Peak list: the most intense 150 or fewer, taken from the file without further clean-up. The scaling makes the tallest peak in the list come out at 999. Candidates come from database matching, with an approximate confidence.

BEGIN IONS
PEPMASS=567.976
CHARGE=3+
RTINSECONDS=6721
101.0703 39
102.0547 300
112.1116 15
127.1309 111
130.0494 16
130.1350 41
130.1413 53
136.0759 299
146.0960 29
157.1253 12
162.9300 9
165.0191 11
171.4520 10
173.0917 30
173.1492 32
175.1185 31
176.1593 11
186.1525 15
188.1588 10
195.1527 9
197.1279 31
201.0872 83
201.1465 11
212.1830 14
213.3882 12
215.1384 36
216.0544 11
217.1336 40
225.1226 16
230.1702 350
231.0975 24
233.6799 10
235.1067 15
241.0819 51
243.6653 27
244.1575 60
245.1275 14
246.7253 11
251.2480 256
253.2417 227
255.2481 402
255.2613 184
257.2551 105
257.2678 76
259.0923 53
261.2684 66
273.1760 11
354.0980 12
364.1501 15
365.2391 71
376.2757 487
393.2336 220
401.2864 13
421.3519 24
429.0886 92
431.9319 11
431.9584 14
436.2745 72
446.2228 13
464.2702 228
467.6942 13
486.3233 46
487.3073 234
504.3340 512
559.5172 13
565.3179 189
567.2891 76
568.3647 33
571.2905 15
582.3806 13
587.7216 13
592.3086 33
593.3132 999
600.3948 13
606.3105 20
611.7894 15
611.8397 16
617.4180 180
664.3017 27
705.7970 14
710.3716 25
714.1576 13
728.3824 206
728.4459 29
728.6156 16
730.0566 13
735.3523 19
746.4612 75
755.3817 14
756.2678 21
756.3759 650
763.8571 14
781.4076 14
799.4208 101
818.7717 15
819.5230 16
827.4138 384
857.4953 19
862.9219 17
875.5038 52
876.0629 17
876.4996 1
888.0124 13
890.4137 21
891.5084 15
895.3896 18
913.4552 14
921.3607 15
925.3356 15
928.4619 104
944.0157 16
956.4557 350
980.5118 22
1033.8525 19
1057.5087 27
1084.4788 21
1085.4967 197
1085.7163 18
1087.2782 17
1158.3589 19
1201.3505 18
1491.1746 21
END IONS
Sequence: [+229.1629]-YAEYAEELQK[+229.1629] (confidence 99%)
Modifications: a TMT 6/10/11-plex tag on the N-terminus and a TMT 6/10/11-plex tag on K10 | Molecular formula: C72[13C]8H122N14[15N]2O24 | Matched intensity: 72% | Bond coverage: 9 of 9 | Source protein: Beta-ureidopropionase (A0A3Q2FY25) | Protein's organism: Cyprinodon variegatus | Order taken from the database: none
Peak annotations: y1 376.2757; y2 504.3340; y3 617.4180; y4 746.4612; y5 875.5038; b1 393.2336; b2 464.2702; b3 593.3132; b4 756.3759; b5 827.4138; b6 956.4557; b7 1085.4967; y2-H2O 486.3233; y2-NH3 487.3073; y2-NH3(2+) 244.1575; y3-NH3 600.3948; y4-H2O 728.4459; y5-H2O 857.4953; a1 365.2391; a2 436.2745; a3 565.3179; a4 728.3824; a5 799.4208; a6 928.4619; a7 1057.5087; int(AE-CO) 173.0917; int(AE) 201.0872; int(EE-CO) 231.0975; int(YA) 235.1067; int(EE-H2O) 241.0819; int(EE) 259.0923; int(AEY) 364.1501; imm. Q 101.0703; imm. E 102.0547; imm. Y 136.0759; cleaved tag 230.1702; tag reporter 127.1309; tag reporter 130.1350; tag reporter 130.1413; y5 M+1 876.4996

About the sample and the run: The sample analysed here came from Cyprinodon variegatus. The sample: run type: fraction series; material: liver; sex: male; TMT mix: 5 ethinyl estradiol 100 ng/L pools and 5 solvent control (DMSO) pools; time: 7 days exposure. Peptides were produced with trypsin as the protease. Instrument used: LTQ Orbitrap Elite.